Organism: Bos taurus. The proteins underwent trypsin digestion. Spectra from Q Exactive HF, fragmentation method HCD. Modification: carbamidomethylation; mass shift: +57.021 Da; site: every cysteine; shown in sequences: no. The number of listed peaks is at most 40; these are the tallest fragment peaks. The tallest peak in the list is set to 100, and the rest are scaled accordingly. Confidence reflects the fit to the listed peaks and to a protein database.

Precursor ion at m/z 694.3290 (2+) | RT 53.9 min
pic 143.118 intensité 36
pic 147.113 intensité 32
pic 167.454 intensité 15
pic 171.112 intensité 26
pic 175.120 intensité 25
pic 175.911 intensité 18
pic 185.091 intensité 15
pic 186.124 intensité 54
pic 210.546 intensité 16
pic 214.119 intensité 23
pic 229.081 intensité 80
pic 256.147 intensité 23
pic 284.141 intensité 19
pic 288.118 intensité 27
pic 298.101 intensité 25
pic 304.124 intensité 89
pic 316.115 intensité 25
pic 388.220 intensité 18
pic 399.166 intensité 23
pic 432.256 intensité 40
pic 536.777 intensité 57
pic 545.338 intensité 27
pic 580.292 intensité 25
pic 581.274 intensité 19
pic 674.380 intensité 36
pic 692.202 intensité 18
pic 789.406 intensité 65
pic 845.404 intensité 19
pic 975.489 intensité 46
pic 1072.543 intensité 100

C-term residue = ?
Lysine, written K.

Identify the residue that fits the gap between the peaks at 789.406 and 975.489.
For a gap of 186.083, the match is tryptophan (W), with residue mass 186.079.

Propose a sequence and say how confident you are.
- [Acetyl]-ADSPWDEIREK - 99%

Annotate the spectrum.
147.113 y1
432.256 y3
545.338 y4
674.380 y5
789.406 y6
975.489 y7
1072.543 y8
536.777 y8++
580.292 y9++
229.081 b2
316.115 b3
298.101 b3-H2O
288.118 a3
185.091 internal-SP
256.147 internal-PW-CO
284.141 internal-PW
399.166 internal-PWD